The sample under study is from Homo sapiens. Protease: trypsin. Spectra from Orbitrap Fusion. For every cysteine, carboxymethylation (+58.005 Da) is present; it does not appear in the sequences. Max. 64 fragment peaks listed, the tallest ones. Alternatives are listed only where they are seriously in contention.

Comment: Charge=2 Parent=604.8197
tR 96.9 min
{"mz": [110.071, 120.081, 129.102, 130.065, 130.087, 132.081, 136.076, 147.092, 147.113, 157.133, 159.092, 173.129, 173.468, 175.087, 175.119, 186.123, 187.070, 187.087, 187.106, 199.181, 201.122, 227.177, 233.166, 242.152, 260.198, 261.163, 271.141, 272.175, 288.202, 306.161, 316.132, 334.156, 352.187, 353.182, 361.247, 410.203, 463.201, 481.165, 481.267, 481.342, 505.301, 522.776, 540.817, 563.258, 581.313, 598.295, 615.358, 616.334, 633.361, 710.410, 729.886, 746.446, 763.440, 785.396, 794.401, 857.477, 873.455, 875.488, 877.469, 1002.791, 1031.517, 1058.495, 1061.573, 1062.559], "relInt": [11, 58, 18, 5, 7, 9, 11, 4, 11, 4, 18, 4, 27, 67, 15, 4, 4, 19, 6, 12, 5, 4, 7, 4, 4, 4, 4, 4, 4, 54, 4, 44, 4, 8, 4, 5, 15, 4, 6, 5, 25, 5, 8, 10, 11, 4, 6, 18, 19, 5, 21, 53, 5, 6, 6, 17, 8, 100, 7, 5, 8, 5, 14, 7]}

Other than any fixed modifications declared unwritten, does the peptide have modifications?
No modification to report.

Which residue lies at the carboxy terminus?
Lysine (K)

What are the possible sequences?
FWELQGSTLK
Match confidence: 0.99

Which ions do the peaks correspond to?
120.08: imm. F | 129.10: y1-18 | 130.09: y1-17 | 147.11: y1 | 159.09: imm. W | 242.15: internal LQ | 260.20: y2 | 306.16: a2 | 316.13: internal WE | 334.16: b2 | 361.25: y3 | 463.20: b3 | 505.30: y5 | 522.78: y9-17^2 | 616.33: y6-17 | 633.36: y6 | 746.45: y7 | 857.48: y8-18 | 875.49: y8 | 1061.57: y9

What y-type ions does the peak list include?
y1, y2, y3, y5, y6, y7, y8 and y9.

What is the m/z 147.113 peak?
That peak, m/z 147.113, is y1: the last residue (K), charge 1+.

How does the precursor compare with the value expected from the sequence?
The m/z calculates to 604.8191, so the error is +0.9 ppm.

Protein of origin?
Lysine-specific demethylase 5A (KDM5A, P29375), residues 97 to 106.